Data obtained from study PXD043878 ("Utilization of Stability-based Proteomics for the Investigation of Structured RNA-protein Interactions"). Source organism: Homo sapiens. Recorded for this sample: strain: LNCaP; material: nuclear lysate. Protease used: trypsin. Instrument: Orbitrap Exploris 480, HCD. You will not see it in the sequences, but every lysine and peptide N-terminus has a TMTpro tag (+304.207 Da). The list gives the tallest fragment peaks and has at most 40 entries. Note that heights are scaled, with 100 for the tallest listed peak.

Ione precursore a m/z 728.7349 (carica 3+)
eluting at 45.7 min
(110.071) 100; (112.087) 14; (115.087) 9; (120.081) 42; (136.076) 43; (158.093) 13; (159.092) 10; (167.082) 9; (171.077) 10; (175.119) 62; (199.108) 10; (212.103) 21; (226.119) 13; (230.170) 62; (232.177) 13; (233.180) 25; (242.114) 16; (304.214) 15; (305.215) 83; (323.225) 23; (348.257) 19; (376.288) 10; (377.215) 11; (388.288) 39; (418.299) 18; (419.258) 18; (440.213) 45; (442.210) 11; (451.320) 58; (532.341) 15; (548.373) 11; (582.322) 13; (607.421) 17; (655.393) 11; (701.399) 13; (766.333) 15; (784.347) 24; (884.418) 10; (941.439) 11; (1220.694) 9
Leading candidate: NIMDSVNLAAEDKR [90%]
PTMs: only the fixed ones | Chemical formula: C80[13C]14H160N22[15N]4O30S | Intensity explained: 25% | Precursor neutral mass: 2183.183 Da | Residues the ladder does not order: M3-V6, N7-D12
Interpreted peaks: 175.119 -> y1; 607.421 -> y2; 304.214 -> y2(2+); 1220.694 -> y8; 419.258 -> b1; 532.341 -> b2; 158.093 -> y1-NH3; 112.087 -> Imm-R-NH3; 305.215 -> tag ion